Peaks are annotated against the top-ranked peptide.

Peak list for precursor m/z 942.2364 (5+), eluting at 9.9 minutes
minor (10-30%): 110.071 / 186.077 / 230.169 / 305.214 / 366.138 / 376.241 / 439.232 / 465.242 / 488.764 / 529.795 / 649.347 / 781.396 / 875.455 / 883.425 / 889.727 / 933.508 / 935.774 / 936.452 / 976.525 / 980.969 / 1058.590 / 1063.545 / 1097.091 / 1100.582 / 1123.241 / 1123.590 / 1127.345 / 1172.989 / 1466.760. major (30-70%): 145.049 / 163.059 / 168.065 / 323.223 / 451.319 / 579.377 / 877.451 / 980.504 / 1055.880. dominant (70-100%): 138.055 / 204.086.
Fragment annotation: -
Call: no reliable match
Observed mass: 4706.146 Da

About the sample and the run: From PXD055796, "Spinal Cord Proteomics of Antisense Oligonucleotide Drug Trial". Sample species: Homo sapiens. The sample: run type: fraction series; material: spinal cord tissue; extract: high-pH reversed-phase peptide fraction; fraction: 60. Proteins were digested with trypsin. MS/MS on Orbitrap Astral, fragmentation by HCD.